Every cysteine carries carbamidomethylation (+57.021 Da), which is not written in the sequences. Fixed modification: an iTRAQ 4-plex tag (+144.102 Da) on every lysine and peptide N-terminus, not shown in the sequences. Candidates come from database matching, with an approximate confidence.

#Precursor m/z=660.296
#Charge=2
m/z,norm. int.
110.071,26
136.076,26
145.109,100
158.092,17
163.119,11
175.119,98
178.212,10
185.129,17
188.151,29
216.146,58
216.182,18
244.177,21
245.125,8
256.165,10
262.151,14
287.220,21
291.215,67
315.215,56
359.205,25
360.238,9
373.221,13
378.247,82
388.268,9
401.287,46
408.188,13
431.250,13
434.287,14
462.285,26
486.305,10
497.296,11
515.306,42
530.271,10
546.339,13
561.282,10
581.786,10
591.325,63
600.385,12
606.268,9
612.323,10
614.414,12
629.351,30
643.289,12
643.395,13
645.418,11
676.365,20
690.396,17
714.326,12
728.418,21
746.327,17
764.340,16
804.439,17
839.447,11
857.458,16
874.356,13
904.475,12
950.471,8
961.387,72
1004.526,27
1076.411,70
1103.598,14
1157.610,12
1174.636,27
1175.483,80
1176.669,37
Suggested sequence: VDSCASMYSR
Probability correct: 0.99
Modifications: only the fixed ones | Calculated mass: 1318.5768 Da | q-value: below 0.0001 | Species: Mus musculus | Order taken from the database: M7-Y8
Marked peaks: 136.076 [immonium Y], 145.109 [whole tag], 158.092 [y1-NH3], 175.119 [y1], 216.182 [a1], 244.177 [b1], 245.125 [y2-NH3], 262.151 [y2], 359.205 [b2], 408.188 [y3-NH3], 606.268 [b4], 643.289 [y5], 714.326 [y6], 746.327 [b6-H2O], 764.340 [b6], 874.356 [y7], 961.387 [y8], 1076.411 [y9]

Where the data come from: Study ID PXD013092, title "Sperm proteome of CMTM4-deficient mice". The sample under study is from Mus musculus. The digest was prepared with trypsin. Acquired on Q Exactive.